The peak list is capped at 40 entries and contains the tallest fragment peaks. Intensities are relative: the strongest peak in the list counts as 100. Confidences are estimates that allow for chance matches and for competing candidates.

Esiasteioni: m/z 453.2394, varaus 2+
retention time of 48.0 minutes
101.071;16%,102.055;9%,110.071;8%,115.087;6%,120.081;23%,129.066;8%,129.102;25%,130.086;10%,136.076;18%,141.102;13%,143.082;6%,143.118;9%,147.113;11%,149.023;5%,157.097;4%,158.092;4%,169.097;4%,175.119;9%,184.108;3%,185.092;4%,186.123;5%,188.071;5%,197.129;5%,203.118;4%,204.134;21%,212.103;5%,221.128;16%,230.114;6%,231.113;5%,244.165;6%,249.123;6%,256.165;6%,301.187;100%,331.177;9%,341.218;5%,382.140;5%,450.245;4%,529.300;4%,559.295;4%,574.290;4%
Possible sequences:
* GATFLD(+57.02)PK: 40%
* GATFLDPK(+57.02): 10%
* anything else: 50%
Precursor neutral mass: 904.464 Da
Peak labels under the best match: a2 (101.07); imm(F) (120.08); b2 (129.07); y1-H2O (129.10); y1-NH3 (130.09); y1 (147.11); b3-H2O (212.10); b3 (230.11); y2 (244.17); y4 (529.30)

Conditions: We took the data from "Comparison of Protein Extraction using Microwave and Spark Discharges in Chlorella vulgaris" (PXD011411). Sample origin: Chlorella vulgaris. Recorded for this sample: material: whole cells; treatment: spark discharge; extract: pellet; time: directly processed. Peptides were produced with trypsin as the protease. Setup: Q Exactive, HCD.